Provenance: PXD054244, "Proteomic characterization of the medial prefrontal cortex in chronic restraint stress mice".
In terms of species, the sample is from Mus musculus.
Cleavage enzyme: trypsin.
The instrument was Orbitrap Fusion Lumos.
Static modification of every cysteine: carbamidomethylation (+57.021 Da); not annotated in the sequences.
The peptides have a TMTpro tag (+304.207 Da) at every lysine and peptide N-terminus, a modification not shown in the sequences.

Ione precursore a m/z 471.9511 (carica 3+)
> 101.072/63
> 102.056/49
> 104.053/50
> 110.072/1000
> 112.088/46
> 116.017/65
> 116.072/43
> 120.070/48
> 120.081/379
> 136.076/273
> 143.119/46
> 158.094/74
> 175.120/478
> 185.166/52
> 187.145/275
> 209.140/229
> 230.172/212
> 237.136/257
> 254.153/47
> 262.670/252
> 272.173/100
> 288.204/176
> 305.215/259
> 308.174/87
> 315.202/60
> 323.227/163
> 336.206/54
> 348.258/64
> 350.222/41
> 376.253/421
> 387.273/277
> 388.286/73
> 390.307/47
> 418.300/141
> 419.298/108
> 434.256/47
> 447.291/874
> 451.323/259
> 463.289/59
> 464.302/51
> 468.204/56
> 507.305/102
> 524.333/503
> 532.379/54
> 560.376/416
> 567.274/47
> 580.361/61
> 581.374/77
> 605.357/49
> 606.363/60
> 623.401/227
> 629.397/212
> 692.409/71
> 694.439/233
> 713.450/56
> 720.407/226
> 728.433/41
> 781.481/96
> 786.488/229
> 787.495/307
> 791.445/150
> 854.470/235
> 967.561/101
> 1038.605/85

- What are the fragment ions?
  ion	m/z
y1 +R	175.12
y2 +I	288.20
y3 +V	387.27
y4 +H	524.33
y4++	262.67
y5 +V	623.40
y6 +A	694.44
y7 +C	854.47
y8 +L	967.56
b1 +A	376.25
b2 +A	447.29
b3 +L	560.38
b4 +C	720.41
b5 +A	791.45
y1-NH3	158.09
y4-NH3	507.31
a1	348.26
a2	419.30
a3	532.38
a4	692.41
internal VH-CO	209.14
internal VH	237.14
internal AVH	308.17
internal VHV	336.21
internal HVI	350.22
internal CAVH	468.20
Imm-H	110.07
Imm-R-NH3	112.09
cleaved tag	305.22

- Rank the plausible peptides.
  AALCAVHVIR
Match confidence: 99%
Lower-ranked matches: n/a